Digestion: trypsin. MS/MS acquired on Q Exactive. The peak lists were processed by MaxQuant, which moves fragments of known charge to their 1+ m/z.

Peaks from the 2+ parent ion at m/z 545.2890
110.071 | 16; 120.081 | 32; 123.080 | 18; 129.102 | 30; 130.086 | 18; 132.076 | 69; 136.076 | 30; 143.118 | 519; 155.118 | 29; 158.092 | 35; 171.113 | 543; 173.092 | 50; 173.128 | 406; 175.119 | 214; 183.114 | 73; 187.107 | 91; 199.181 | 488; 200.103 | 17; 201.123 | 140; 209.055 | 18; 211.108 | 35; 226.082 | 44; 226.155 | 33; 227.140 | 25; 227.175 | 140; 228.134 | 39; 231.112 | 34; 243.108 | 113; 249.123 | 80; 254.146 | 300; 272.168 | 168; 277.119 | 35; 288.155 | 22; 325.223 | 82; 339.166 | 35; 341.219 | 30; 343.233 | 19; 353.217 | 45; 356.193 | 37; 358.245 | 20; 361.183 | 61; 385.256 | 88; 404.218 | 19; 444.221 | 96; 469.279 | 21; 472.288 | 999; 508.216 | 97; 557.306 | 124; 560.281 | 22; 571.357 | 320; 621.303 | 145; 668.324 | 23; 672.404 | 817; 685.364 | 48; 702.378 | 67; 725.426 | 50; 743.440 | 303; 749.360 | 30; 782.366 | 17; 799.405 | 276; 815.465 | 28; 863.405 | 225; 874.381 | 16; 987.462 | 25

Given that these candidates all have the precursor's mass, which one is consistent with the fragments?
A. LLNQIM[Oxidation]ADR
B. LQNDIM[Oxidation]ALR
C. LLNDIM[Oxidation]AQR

A, that is, LLNQIM[Oxidation]ADR.

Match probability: 99%
Peaks accounted for: 175.119 -> y(1); 361.183 -> y(3); 508.216 -> y(4); 621.303 -> y(5); 749.360 -> y(6); 863.405 -> y(7); 227.175 -> b(2); 341.219 -> b(3); 469.279 -> b(4); 158.092 -> y(1)-NH3; 444.221 -> y(4)-CH4SO; 557.306 -> y(5)-CH4SO; 685.364 -> y(6)-CH4SO; 799.405 -> y(7)-CH4SO; 199.181 -> a(2)